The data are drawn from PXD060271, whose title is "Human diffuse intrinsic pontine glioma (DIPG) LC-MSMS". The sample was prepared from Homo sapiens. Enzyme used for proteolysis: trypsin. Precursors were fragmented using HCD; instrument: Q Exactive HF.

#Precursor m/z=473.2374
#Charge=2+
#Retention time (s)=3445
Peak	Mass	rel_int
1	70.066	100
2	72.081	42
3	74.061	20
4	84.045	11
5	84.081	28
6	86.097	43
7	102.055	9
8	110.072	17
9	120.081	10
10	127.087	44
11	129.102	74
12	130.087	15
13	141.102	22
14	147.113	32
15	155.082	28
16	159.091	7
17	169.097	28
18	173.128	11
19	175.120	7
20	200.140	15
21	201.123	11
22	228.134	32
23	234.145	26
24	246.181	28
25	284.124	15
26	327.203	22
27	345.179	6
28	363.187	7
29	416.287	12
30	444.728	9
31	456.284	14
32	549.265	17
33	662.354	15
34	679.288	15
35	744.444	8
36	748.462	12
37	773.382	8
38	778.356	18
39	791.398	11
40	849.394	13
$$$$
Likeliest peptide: GPELWESK
Assignment confidence: 0.99
Theoretical neutral mass: 944.4603 Da
Explained intensity: 59%
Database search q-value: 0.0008
Residues the ladder does not order: none
Annotation: 70.066 = Imm-P, 129.102 = y1-H2O, 127.087 = a2, 86.097 = Imm-L/I, 147.113 = y1, 84.081 = Imm-K-NH3, 155.082 = b2, 234.145 = y2, 549.265 = y4, 662.354 = y5, 130.087 = y1-NH3, 284.124 = b3, 84.045 = Imm-E-H2O, 791.398 = y6, 444.728 = y7^2+, 102.055 = Imm-E, 773.382 = y6-H2O, 159.091 = Imm-W, 363.187 = y3, 345.179 = y3-H2O